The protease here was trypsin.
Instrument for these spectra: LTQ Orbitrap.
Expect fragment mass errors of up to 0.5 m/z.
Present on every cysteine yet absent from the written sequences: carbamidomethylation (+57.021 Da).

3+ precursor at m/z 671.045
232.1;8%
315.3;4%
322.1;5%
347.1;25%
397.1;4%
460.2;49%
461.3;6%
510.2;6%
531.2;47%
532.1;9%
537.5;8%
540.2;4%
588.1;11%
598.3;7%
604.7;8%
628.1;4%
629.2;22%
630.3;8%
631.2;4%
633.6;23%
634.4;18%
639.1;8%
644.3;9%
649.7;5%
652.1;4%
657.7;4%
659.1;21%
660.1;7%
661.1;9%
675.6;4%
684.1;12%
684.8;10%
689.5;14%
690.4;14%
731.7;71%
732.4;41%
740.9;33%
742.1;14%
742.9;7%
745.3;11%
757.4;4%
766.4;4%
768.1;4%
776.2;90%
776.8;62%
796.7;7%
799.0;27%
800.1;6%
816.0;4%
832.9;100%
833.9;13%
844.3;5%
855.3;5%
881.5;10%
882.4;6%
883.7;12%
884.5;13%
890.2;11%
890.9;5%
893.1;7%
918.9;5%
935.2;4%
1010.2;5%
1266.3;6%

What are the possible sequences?
1. ILGLIESGVQQGATLALDGR, 0.99

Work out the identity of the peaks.
832.9 -> b(17)(2+), 776.2 -> b(16)(2+), 731.7 -> b(15)-H2O(2+), 460.2 -> y(4), 531.2 -> y(5), 740.9 -> b(15)(2+), 799.0 -> y(16)-H2O(2+), 347.1 -> y(3), 633.6 -> b(13)(2+), 884.5 -> y(18)-NH3(2+) or y(18)-H2O(2+), 684.1 -> b(14)(2+), 745.3 -> y(7), 881.5 -> b(18)-H2O(2+), 644.3 -> y(6), 532.1 -> y(5) 13C, 232.1 -> y(2), 639.1 -> b(6), 893.1 -> y(18)(2+), 598.3 -> b(12)(2+), 510.2 -> b(5), 461.3 -> y(4) 13C, 918.9 -> b(19)(2+), 397.1 -> b(4)

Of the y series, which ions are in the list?
y2, y3, y4, y5, y6, y7 and y18.

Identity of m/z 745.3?
The ion y(7) gives the peak at m/z 745.3; it corresponds to the last 7 residues (TLALDGR), charge 1+.

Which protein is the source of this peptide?
methylmalonate-semialdehyde dehydrogenase (CoA acylating) (mmsA, A0A7X2L9V6, Ralstonia pickettii), residues 349 to 368; number of other genes with the same peptide: 1.